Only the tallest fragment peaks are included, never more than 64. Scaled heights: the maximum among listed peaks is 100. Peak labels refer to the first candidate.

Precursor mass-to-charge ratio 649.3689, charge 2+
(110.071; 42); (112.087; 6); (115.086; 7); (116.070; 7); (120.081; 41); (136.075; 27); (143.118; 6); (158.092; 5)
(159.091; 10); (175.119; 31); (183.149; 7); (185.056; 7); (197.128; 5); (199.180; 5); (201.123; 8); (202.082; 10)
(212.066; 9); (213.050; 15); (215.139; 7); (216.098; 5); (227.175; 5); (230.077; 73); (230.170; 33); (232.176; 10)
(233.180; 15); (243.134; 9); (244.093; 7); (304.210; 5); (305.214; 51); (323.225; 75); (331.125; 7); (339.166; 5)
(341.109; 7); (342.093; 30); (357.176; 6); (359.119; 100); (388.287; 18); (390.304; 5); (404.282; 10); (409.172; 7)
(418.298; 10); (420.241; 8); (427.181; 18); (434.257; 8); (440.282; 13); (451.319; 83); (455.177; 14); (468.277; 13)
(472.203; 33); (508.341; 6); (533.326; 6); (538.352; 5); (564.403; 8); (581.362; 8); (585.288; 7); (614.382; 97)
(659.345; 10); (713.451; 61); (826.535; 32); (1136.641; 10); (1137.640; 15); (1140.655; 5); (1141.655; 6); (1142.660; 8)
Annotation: y1 +K[TMTpro] at 451.319 | y2 +Y at 614.382 | y3 +V at 713.451 | y4 +L at 826.535 | b2 +DN at 230.077 | b3 +E at 359.119 | b4 +L at 472.203 | b5 +L at 585.288 | b2-H2O at 212.066 | b2-NH3 at 213.050 | b3-H2O at 341.109 | b3-NH3 at 342.093 | b4-NH3 at 455.177 | a2 at 202.082 | a3 at 331.125 | LL-CO internal at 199.180 | EL-CO internal at 215.139 | NE-CO internal at 216.098 | LL internal at 227.175 | EL internal at 243.134 | NE internal at 244.093 | NEL-H2O internal at 339.166 | NEL internal at 357.176 | Y immonium at 136.075 | tag ion at 305.214
Putative peptide: DNELLVYK[TMTpro] (prob. 99%)
Elemental formula: C53[13C]7H97N11[15N]2O18 | Precursor mass error: -1.4 ppm | Cleavages seen: 6 of 7 | Species: Homo sapiens | Precursor neutral mass: 1296.723 Da

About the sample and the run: Source organism: Homo sapiens. For digestion, trypsin was used. Mass spectrometer: Orbitrap Exploris 480. Fragmentation method: HCD.